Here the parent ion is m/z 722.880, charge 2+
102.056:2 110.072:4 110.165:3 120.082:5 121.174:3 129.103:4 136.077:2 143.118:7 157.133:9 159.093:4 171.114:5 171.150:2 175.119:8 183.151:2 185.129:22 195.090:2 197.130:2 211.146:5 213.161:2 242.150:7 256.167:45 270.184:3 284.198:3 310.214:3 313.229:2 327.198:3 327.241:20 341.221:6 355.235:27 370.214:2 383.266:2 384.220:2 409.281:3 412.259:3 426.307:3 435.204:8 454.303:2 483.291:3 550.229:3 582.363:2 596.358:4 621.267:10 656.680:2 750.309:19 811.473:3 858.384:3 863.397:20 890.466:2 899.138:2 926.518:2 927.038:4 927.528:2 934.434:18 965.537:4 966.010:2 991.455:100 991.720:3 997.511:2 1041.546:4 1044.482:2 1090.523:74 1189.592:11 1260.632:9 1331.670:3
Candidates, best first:
1. LAAVVGALEADMER | confident, 99%
Formula: C61H105N17O21S | Calculated mass: 1443.7392 Da | Bond coverage: 12 of 13 | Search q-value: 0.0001 | Source protein: Uncharacterized protein (SAMN02745219_03440, A0A1M6MHQ3) | Location: 108-121
Peak assignments: {"y1+": 175.119, "y3+": 435.204, "y4+": 550.229, "y5+": 621.267, "y6+": 750.309, "y7+": 863.397, "y8+": 934.434, "y9+": 991.455, "y10+": 1090.523, "y11+": 1189.592, "y12+": 1260.632, "y13+": 1331.670, "b2+": 185.129, "b3+": 256.167, "b4+": 355.235, "b5+": 454.303, "b7+": 582.363, "a2+": 157.133, "a4+": 327.241, "a5+": 426.307, "internal AV-CO": 143.118, "internal AV": 171.114, "internal AAV": 242.150, "internal AVV": 270.184, "internal AAVV": 341.221, "imm(E)": 102.056}

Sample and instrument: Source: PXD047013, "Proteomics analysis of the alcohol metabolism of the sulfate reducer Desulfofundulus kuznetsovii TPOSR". Source organism: Desulfofundulus sp. TPOSR. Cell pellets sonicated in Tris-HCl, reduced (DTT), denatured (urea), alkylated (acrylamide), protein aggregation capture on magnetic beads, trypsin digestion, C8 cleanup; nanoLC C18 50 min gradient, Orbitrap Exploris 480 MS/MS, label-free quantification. Sample conditions: strain: TPOSR (DSM 110707); genome: GCF_011393055.1; material: cells; treatment: lactate (20 mM) as electron donor; time: mid-exponential phase. Proteins were subjected to digestion with trypsin. The instrument was Orbitrap Exploris 480, and the fragmentation method was HCD.